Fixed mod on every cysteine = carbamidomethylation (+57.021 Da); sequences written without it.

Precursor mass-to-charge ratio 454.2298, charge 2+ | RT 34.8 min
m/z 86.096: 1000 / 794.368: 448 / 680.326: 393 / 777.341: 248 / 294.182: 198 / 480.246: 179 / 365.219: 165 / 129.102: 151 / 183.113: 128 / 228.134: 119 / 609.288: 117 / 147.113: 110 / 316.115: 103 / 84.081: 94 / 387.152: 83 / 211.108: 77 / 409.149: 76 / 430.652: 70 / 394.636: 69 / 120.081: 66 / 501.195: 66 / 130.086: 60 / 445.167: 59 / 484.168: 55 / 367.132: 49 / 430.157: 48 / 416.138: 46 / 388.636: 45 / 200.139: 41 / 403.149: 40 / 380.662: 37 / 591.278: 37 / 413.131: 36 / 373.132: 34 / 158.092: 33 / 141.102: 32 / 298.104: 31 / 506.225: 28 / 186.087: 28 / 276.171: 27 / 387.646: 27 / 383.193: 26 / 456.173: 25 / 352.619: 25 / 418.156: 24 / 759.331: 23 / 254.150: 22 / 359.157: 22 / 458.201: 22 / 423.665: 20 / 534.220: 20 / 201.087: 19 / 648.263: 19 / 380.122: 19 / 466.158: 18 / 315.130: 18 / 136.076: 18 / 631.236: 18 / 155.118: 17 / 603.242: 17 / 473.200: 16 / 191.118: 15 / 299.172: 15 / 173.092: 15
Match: INAEDAFK
How sure: firm
Other possibilities: none found
Calculated mass: 906.4447 Da | Error: +0.4 ppm | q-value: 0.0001 | Protein's organism: Pisum sativum | Neutral mass: 906.445 Da
Interpreted peaks:
147.113,y1 +K
294.182,y2 +F
365.219,y3 +A
480.246,y4 +D
609.288,y5 +E
680.326,y6 +A
794.368,y7 +N
228.134,b2 +IN
299.172,b3 +A
129.102,y1-H2O
130.086,y1-NH3
276.171,y2-H2O
591.278,y5-H2O
777.341,y7-NH3
211.108,b2-NH3
200.139,a2
158.092,internal NA-CO
173.092,internal AE-CO
186.087,internal NA
201.087,internal AE
298.104,internal AED-H2O
315.130,internal NAE
316.115,internal AED
387.152,internal AEDA
430.157,internal NAED
84.081,K-NH3 immonium
86.096,L/I immonium
120.081,F immonium

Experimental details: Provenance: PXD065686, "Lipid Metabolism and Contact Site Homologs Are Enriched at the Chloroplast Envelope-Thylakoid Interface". The origin of the sample is Lathyrus oleraceus. The sample: material: chloroplast membrane fraction; extract: sucrose gradient membrane fraction, in-gel tryptic digest. Protease for the digest: trypsin. Analysis was carried out on Orbitrap Eclipse.